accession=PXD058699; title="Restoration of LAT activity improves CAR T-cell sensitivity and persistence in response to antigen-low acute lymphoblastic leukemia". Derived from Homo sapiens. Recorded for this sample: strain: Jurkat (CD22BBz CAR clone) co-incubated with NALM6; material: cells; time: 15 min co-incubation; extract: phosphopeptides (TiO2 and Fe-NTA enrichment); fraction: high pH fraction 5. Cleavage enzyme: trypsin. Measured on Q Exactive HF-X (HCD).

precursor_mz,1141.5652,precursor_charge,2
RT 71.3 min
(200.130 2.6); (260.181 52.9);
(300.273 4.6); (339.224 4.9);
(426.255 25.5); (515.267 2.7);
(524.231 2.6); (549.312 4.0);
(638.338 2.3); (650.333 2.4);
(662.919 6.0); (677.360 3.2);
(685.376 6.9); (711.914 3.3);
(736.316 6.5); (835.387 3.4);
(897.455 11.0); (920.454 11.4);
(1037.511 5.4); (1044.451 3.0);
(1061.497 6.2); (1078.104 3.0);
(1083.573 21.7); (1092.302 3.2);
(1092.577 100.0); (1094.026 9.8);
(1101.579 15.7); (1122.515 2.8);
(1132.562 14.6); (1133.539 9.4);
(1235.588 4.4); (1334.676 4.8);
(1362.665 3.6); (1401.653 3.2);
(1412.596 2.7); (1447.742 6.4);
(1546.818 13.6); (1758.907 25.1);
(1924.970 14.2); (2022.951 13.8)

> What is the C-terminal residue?
Arginine (R).

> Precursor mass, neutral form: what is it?
The m/z less the proton mass (1.00728), all multiplied by 2, is 2281.116 Da.

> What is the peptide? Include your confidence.
#1 R[Label:13C(6)]PPS[Phospho]PDVIVLSDNEQPSSPR[Label:13C(6)] 0.90
#2 PR[Label:13C(6)]PS[Phospho]PDVIVLSDNEQPSSPR[Label:13C(6)] 0.05
Two adjacent residues could be the other way round.

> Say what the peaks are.
549.312 (y5), 677.360 (y6), 920.454 (y8), 1122.515 (y10), 1235.588 (y11), 1334.676 (y12), 1447.742 (y13), 1546.818 (y14), 1758.907 (y16), 2022.951 (y18), 260.181 (b2), 524.231 (b4), 736.316 (b6), 835.387 (b7), 1362.665 (b12), 1924.970 (y18-H3PO4), 339.224 (b3-H2O), 426.255 (b4-H3PO4), 638.338 (b6-H3PO4), 1092.577 (parent-H3PO4(2+)), 1132.562 (parent-H2O(2+))

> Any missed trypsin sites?
Zero missed sites.

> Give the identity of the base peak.
Assignment for m/z 1092.577: parent-H3PO4(2+), i.e. the whole peptide after loss of phosphoric acid.